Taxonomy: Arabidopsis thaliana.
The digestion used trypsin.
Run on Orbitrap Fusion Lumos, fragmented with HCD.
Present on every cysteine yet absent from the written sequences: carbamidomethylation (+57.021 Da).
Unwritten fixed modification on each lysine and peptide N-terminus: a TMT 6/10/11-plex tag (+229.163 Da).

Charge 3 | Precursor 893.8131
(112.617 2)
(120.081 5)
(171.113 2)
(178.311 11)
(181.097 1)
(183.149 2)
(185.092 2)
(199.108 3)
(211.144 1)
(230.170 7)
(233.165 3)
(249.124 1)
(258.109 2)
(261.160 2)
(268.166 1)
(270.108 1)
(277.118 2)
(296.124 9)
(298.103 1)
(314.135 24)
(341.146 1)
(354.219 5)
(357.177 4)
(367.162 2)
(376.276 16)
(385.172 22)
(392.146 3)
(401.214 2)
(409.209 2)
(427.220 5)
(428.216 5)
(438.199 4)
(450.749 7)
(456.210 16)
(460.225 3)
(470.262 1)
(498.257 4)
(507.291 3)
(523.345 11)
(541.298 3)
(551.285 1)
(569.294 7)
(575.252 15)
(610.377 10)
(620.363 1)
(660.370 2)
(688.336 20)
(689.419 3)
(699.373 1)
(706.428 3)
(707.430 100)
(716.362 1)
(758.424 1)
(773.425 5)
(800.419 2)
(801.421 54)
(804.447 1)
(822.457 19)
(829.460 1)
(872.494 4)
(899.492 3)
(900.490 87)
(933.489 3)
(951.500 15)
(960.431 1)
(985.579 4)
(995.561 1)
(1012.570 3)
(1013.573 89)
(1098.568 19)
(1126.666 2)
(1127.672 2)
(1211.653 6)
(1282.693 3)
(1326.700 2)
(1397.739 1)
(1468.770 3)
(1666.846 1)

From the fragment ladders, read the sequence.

The precursor ion at m/z 893.8131 carries charge 3+, so its neutral mass is 2678.417 Da.

y ladder, read from the C-terminal end, beginning with water plus a proton (19.018):
y1 376.276: +357.258 = K(+229.16)
y2 523.345: +147.069 = F
y3 610.377: +87.032 = S
y4 707.430: +97.053 = P
y5 822.457: +115.027 = D
y6 951.500: +129.043 = E
y7 1098.568: +147.068 = F
y9 1282.693: +184.125 = tentatively A + L/I, order unknown
y ion 1666.846: +384.153 = a gap that this step does not resolve
Gap between the last y ion and the whole peptide (MH+): 1012.58 = a gap that this step does not resolve

b ladder (N-terminus first), start = proton (1.007):
b2 460.225: +459.218 = perhaps D + D, after taking off the terminal +229.16
b3 575.252: +115.027 = D
b4 688.336: +113.084 = L/I
b5 801.421: +113.085 = L/I
b6 900.490: +99.069 = V
b7 1013.573: +113.083 = L/I
b ion 1326.700: +313.127 = a gap that this step does not resolve
b ion 1397.739: +71.039 = A
b ion 1468.770: +71.031 = A

b 1468.770 plus y 1098.568 differs from the neutral mass plus two protons by 113.09 = L/I

These singly charged ions give only part of the sequence: <459.218>DLLVL<313.127>AALFEDPSFK. L stands for leucine or isoleucine, which have the same mass.

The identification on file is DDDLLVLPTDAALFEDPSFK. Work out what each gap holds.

459.218 = (+229.16)-DD (calculated 459.217)
313.127 = PTD (calculated 313.127)
Total: 2678.410 Da calculated, 2678.417 Da from the precursor.

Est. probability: 99%
Annotation:
| m/z | ion |
|---|---|
| 120.081 | imm F |
| 171.113 | int PT-CO |
| 181.097 | int PT-H2O |
| 183.149 | int LP-CO |
| 185.092 | int PS |
| 199.108 | int PT |
| 211.144 | int LP |
| 230.170 | tag ion |
| 233.165 | int LF-CO |
| 249.124 | int FE-CO |
| 258.109 | int DAA |
| 261.160 | int LF |
| 277.118 | int FE |
| 296.124 | int PTD-H2O |
| 314.135 | int PTD |
| 354.219 | y4 2+ |
| 376.276 | y1 |
| 385.172 | int PTDA |
| 392.146 | int FED |
| 427.220 | int LPTD |
| 456.210 | int PTDAA |
| 460.225 | b2 |
| 523.345 | y2 |
| 569.294 | int PTDAAL |
| 575.252 | b3 |
| 610.377 | y3 |
| 688.336 | b4 |
| 689.419 | y4-H2O |
| 707.430 | y4 |
| 773.425 | a5 |
| 801.421 | b5 |
| 804.447 | y5-H2O |
| 822.457 | y5 |
| 872.494 | a6 |
| 900.490 | b6 |
| 933.489 | y6-H2O |
| 951.500 | y6 |
| 985.579 | a7 |
| 995.561 | b7-H2O |
| 1013.573 | b7 |
| 1098.568 | y7 |
| 1282.693 | y9 |
| 1326.700 | b10 |
| 1397.739 | b11 |
| 1468.770 | b12 |
| 1666.846 | y13 |